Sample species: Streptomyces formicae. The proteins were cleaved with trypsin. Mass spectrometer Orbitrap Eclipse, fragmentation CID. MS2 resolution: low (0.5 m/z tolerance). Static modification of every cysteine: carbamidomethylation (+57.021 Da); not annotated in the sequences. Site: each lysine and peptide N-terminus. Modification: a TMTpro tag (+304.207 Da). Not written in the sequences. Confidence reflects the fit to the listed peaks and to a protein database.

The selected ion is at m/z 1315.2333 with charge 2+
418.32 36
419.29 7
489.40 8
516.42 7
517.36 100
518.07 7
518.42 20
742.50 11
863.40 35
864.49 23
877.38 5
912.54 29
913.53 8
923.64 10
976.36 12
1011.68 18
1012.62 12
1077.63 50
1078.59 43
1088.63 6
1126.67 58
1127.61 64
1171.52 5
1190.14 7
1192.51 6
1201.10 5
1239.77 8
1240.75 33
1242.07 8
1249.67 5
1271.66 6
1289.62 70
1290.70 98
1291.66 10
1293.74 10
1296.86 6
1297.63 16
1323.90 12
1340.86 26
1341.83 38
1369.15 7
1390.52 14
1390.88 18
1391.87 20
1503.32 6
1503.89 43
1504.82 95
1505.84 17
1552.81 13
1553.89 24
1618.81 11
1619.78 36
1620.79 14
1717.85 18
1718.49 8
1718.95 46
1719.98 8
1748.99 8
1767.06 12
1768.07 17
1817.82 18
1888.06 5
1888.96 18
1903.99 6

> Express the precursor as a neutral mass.
2628.452 Da, from (m/z − 1.00728) × 2.

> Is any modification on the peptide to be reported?
Modifications to report: none.

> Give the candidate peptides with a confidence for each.
1. LVPQAVVDLTPDTLPYWELR (prob. 0.99)

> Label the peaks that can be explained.
b2 = 517.36; y10 = 1289.62; b8 = 1126.67; y8 = 1077.63; y8 isotope = 1078.59; y12 = 1503.89; b1 = 418.32; y6 = 863.40; b6 = 912.54; b10 = 1340.86; y6 isotope = 864.49; y11 = 1390.88; b7 = 1011.68; y14 = 1717.85; b12 = 1552.81; b7 isotope = 1012.62; y7 = 976.36; b10-NH3 = 1323.90; b14 = 1767.06; y13 = 1618.81; b4 = 742.50; b9 = 1239.77; b14-H2O = 1748.99; b6 isotope = 913.53; a2 = 489.40; b1 isotope = 419.29; y10-H2O = 1271.66; y9 = 1192.51; y16 = 1888.06

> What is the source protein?
Geranyl diphosphate 2-C-methyltransferase (KY5_0685, A0A291Q2F3), residues 246 to 265.

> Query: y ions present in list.
y6, y7, y8, y9, y10, y11, y12, y13, y14 and y16.

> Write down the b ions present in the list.
b1, b2, b4, b6, b7, b8, b9, b10, b12 and b14.